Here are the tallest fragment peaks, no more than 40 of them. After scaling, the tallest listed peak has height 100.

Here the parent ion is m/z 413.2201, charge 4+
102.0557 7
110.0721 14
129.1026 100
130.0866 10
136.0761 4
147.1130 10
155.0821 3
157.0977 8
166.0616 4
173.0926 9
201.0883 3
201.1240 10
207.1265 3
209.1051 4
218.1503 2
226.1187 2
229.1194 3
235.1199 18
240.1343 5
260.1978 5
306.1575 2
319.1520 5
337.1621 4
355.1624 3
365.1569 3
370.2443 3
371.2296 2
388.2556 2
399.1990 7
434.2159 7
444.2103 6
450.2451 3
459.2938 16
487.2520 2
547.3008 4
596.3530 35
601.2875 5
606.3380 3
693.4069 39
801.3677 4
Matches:
* GVAEKDLEDPHAQIK (99%)
Elemental formula: C71H116N20O25; Monoisotopic mass: 1648.8420 Da; Precursor error: +5.6 ppm; Bonds covered: 7 of 14; Residues the ladder does not order: G1-V2, A3-D9
Peak labels:
mz,ion
102.0557,Imm-E
110.0721,Imm-H
129.1026,a2
130.0866,y1-17
147.1130,y1
157.0977,b2
173.0926,internal-AE-28
201.0883,internal-AE
201.1240,internal-DL-28
207.1265,internal-PH-28
209.1051,internal-HA
229.1194,internal-DL
235.1199,internal-PH
260.1978,y2
306.1575,internal-PHA
337.1621,internal-HAQ
370.2443,y3-18
371.2296,y3-17
388.2556,y3
434.2159,internal-PHAQ
444.2103,internal-AEKD
450.2451,internal-HAQI
459.2938,y4
547.3008,internal-PHAQI
596.3530,y5
693.4069,y6

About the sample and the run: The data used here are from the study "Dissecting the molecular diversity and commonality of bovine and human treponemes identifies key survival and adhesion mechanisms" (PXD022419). Sample conditions: material: cell pellet. The protein sample was treated with trypsin for digestion. The instrument was Q Exactive.